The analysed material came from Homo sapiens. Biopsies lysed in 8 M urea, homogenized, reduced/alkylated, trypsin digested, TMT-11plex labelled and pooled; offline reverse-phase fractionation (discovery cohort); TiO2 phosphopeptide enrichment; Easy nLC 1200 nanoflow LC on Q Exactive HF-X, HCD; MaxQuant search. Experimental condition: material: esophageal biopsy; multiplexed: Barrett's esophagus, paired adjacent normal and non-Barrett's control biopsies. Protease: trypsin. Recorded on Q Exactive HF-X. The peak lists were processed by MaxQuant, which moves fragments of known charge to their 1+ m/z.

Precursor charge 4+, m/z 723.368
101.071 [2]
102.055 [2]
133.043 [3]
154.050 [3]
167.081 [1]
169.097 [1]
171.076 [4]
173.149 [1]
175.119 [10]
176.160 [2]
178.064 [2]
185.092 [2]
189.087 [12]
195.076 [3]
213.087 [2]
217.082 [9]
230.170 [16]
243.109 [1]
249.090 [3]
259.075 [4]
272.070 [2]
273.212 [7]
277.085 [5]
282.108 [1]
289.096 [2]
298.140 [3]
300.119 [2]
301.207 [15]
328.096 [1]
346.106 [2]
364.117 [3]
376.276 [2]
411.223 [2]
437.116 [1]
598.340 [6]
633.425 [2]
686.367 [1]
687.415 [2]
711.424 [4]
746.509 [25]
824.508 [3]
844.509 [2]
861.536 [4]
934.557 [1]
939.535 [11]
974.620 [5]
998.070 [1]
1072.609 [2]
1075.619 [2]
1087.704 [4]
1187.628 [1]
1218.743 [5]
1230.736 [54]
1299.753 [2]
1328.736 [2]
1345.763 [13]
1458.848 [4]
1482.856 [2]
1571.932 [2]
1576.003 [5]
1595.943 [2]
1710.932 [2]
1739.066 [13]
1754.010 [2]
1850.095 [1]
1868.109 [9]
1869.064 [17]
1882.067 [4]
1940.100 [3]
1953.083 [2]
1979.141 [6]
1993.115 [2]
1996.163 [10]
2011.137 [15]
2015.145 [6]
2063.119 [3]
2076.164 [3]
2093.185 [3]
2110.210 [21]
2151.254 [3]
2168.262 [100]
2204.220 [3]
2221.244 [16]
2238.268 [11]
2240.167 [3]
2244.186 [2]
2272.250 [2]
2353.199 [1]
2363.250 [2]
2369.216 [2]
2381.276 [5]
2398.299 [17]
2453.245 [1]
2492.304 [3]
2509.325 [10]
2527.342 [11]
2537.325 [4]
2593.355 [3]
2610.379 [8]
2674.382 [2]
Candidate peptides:
1) SEM[Oxidation]EC[Carbamidomethyl]QNQEYK[TMT6plex]MLLDIK[TMT6plex]TR [0.99]
Formula: C116[13C]8H206N30[15N]2O40S3; Calculated mass: 2889.4440 Da; Cleavages seen: 16 of 18; From protein: Keratin, type I cytoskeletal 13 (KRT13, P13646); Position in protein: 379-397; Species: Homo sapiens; Measured neutral mass: 2889.443 Da
Fragment annotation: imm(Q) = 101.071 | imm(E) = 102.055 | imm(C(cam)) = 133.043 | y1 = 175.119 | a2 = 189.087 | b2 = 217.082 | tag ion = 230.170 | b3-CH4SO = 300.119 | b3-H2O = 346.106 | b3 = 364.117 | int(M[Oxidation]EC[Carbamidomethyl]) = 437.116 | y3 = 633.425 | y4 = 746.509 | y5-NH3 = 844.509 | y5 = 861.536 | y11++ = 934.557 | y6 = 974.620 | y7 = 1087.704 | y8 = 1218.743 | y9 = 1576.003 | y10 = 1739.066 | y11-H2O = 1850.095 | y11 = 1868.109 | y12-NH3 = 1979.141 | y12 = 1996.163 | y13-NH3 = 2093.185 | y13 = 2110.210 | y14-NH3 = 2221.244 | y14 = 2238.268 | y15-NH3 = 2381.276 | y15 = 2398.299 | y16-H2O = 2509.325 | y16 = 2527.342 | y17-CH4SO = 2610.379 | y17 = 2674.382